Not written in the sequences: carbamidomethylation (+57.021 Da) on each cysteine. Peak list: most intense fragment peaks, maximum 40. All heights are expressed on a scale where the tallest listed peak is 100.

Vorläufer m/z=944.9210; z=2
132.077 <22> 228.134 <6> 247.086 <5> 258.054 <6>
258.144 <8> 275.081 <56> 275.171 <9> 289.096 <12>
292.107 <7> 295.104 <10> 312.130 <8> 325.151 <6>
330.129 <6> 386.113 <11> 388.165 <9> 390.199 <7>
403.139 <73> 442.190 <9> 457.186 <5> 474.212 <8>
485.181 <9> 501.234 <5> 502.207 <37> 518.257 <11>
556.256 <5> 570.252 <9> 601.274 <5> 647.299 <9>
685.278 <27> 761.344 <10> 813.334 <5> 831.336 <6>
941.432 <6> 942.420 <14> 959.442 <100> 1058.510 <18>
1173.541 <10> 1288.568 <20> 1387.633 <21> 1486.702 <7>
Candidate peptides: {"NCQVVDDVPTNEQDQK": "high"}
Modifications: only the fixed ones
Formula: C75H121N23O32S
Calculated mass: 1887.8269 Da
Precursor error: +0.3 ppm
Backbone bonds with an ion: 12 of 15
Measured neutral mass: 1887.827 Da
Termini: one end was not made by the enzyme
Identified fragments: internal-QV 228.134; a2 247.086; b2-NH3 258.054; y2-NH3 258.144; b2 275.081; y2 275.171; internal-CQ 289.096; internal-VDD 330.129; b3-NH3 386.113; internal-CQV 388.165; y3 390.199; b3 403.139; internal-PTNE 442.190; a4 474.212; b4-NH3 485.181; y4-NH3 501.234; b4 502.207; y4 518.257; internal-PTNEQ 570.252; b5 601.274; y5 647.299; internal-PTNEQD 685.278; y6 761.344; b7 831.336; y8-H2O 941.432; y8-NH3 942.420; y8 959.442; y9 1058.510; y10 1173.541; y11 1288.568; y12 1387.633; y13 1486.702

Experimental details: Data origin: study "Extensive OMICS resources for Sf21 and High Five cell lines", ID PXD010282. Species listed for the study: Spodoptera frugiperda and Trichoplusia ni. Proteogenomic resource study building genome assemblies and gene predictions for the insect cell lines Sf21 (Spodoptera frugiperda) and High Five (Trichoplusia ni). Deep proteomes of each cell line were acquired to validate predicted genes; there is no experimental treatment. Recorded for this sample: strain: Sf21; material: cells; extract: tryptic peptides, high pH reversed-phase prefractionated; method: MaxQuant Andromeda peak list, HCD FTMS. Proteins were proteolysed with trypsin. Fragments with a clear isotope pattern were recalculated as singly charged ions.